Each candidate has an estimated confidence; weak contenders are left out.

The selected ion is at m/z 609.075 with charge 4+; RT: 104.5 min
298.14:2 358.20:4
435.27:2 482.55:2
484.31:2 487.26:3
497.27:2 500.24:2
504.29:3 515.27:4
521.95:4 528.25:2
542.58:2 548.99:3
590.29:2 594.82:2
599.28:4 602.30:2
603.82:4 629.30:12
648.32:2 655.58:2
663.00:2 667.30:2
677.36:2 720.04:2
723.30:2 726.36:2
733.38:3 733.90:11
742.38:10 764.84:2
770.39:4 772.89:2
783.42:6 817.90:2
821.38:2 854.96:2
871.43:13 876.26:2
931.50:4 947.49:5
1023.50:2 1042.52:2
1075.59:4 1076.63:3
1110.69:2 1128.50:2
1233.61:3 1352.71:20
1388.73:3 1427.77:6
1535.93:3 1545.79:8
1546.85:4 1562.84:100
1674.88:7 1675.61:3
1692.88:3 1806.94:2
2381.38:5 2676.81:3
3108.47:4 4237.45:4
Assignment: none found
Observed mass: 2432.271 Da

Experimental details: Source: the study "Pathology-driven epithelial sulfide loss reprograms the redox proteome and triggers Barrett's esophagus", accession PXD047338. Material from Homo sapiens was analysed. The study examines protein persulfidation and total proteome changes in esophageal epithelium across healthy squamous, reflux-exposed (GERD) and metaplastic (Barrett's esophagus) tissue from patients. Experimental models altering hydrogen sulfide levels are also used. Sample details: material: esophageal biopsy. Protease used: trypsin. Note that the instrument was timsTOF Pro 2.